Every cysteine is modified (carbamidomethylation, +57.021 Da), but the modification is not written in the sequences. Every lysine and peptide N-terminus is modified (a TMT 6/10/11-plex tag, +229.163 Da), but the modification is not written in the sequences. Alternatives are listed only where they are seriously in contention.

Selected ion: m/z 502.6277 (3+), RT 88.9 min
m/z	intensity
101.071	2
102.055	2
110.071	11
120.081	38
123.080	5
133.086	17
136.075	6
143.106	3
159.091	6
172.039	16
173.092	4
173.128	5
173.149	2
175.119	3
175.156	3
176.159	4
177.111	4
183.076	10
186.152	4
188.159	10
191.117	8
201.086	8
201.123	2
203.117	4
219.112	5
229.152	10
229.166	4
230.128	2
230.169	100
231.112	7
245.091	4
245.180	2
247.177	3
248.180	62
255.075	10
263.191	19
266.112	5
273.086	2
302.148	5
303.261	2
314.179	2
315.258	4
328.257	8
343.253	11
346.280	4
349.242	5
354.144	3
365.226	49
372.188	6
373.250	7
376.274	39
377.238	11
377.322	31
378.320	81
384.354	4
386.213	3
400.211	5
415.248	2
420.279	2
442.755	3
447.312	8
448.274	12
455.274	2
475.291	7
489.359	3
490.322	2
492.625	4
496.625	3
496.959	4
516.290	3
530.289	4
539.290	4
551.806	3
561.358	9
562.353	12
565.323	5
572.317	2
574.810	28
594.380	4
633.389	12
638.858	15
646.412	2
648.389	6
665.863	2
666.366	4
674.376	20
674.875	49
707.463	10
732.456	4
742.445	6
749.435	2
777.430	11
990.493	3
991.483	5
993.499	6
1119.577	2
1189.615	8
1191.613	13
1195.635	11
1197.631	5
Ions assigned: y_1 376.274, y_2 447.312, y_3 594.380, y_4 707.463, y_8^2 565.323, b_1 377.238, b_2 448.274, b_3 561.358, b_4 648.389, a_1 349.242, a_2 420.279, prec-H2O^3 496.625, imm(F) 120.081, tag ion 230.169, prec-H2O^3 M+1 496.959
Best match: FAISELFAK plus a sodium ion in place of a proton (+21.982 Da), site not determined (0.75)

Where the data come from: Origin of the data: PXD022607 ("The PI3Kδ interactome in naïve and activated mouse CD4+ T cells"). The sample under study is from Mus musculus. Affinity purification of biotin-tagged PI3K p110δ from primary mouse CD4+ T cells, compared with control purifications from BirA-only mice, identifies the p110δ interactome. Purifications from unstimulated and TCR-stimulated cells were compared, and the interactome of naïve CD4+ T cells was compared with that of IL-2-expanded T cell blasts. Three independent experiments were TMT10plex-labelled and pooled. Sample details: material: CD4+ T cell blasts; extract: streptavidin affinity purification; mixed: p110δ-AviTag vs control pull-down, unstimulated vs TCR-stimulated. Enzymatic digestion was performed using trypsin. Instrument and fragmentation method: Q Exactive Plus, HCD.